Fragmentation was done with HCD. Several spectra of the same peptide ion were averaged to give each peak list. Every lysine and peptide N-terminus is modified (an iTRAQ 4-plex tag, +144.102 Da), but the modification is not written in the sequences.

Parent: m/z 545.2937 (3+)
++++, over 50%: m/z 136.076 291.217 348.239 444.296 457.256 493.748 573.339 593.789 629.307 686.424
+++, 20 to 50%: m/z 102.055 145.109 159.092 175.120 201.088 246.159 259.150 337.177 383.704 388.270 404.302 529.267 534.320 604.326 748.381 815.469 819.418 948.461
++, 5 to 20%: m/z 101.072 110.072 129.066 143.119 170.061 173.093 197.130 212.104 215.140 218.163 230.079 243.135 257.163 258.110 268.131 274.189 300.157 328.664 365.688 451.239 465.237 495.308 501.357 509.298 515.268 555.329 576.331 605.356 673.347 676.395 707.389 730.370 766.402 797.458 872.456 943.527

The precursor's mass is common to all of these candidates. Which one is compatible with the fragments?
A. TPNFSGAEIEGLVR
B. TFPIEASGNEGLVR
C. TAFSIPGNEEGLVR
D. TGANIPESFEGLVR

Answer: A (TPNFSGAEIEGLVR). Counting the matched b and y ions gives 13 for A, 5 for B, 5 for C and 5 for D.

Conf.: 99%
Peak labels:
- 102.06: imm E
- 145.11: tag ion
- 175.12: y1
- 218.16: a1
- 246.16: b1
- 257.16: y2-NH3
- 258.11: int(GAE)
- 274.19: y2
- 300.16: int(IEG)
- 444.30: y4
- 457.26: b3
- 555.33: y5-H2O
- 573.34: y5
- 576.33: a4
- 604.33: b4
- 673.35: b5-H2O
- 686.42: y6
- 730.37: b6-H2O
- 748.38: b6
- 797.46: y7-H2O
- 815.47: y7
- 819.42: b7
- 943.53: y9
- 948.46: b8